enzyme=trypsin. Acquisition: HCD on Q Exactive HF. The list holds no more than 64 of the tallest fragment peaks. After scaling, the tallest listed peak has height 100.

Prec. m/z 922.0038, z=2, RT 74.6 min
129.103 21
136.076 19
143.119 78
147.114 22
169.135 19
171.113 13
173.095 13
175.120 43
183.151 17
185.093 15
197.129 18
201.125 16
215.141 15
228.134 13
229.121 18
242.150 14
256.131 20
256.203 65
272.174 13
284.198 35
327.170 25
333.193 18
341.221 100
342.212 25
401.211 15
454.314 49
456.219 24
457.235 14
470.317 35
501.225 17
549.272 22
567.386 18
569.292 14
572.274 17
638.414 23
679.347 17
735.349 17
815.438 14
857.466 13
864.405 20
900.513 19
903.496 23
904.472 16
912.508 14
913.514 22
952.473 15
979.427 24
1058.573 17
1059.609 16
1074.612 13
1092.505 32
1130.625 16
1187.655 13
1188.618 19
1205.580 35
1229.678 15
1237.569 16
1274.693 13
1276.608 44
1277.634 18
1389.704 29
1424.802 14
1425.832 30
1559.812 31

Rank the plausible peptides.
[+57.0215]-ILGILALIDEGETDWK (0.85)

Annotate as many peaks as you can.
147.114 (y1), 333.193 (y2), 549.272 (y4), 735.349 (y6), 1092.505 (y9), 1205.580 (y10), 1276.608 (y11), 1389.704 (y12), 1559.812 (y14), 171.113 (b1), 284.198 (b2), 341.221 (b3), 454.314 (b4), 567.386 (b5), 638.414 (b6), 129.103 (y1-H2O), 143.119 (a1), 256.203 (a2)

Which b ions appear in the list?
b1, b2, b3, b4, b5 and b6.

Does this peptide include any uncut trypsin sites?
There are none.

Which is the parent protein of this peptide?
Inorganic pyrophosphatase 2, mitochondrial (PPA2, Q9H2U2), residues 188 to 203.